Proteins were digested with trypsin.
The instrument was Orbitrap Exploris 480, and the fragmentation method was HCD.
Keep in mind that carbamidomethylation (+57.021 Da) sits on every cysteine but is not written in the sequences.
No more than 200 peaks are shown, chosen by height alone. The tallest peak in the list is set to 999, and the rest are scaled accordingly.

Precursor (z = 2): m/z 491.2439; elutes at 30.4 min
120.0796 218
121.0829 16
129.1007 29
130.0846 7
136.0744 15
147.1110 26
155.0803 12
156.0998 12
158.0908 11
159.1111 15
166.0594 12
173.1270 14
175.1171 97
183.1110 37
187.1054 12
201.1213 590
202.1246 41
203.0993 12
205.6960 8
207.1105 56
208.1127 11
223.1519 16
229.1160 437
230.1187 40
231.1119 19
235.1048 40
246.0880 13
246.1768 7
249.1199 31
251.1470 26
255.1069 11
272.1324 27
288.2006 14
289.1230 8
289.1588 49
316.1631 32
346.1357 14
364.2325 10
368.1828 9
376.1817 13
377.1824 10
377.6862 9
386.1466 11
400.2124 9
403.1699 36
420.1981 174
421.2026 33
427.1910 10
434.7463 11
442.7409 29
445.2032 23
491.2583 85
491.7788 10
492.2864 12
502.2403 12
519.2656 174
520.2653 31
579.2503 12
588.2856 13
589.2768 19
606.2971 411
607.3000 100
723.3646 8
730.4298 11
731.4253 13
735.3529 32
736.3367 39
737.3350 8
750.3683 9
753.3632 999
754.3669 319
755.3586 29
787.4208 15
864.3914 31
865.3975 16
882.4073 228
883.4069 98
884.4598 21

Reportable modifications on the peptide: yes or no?
Nope.

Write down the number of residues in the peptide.
It has 8 residues.

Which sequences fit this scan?
VEFSVMNR
Match confidence: 0.99
Next best: none close

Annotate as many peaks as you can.
imm F 120.0796
imm F M+1 121.0829
y1-NH3 158.0908
int SV-CO 159.1111
y1 175.1171
int SV 187.1054
a2 201.1213
a2 M+1 202.1246
int FS-CO 207.1105
int FS-CO M+1 208.1127
b2 229.1160
b2 M+1 230.1187
int VM 231.1119
int FS 235.1048
int MN 246.0880
y2-NH3 272.1324
y2 289.1588
y6-H2O++ 368.1828
b3 376.1817
y3-NH3 403.1699
y3 420.1981
y3 M+1 421.2026
b4-H2O 445.2032
y4-NH3 502.2403
y4 519.2656
y4 M+1 520.2653
y5-H2O 588.2856
y5 606.2971
y5 M+1 607.3000
y6-H2O 735.3529
y6-NH3 736.3367
y6-NH3 M+1 737.3350
y6 753.3632
y6 M+1 754.3669
y7-H2O 864.3914
y7-H2O M+1 865.3975
y7 882.4073
y7 M+1 883.4069

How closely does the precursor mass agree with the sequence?
Using the theoretical m/z of 491.2448, one obtains an error of -1.7 ppm.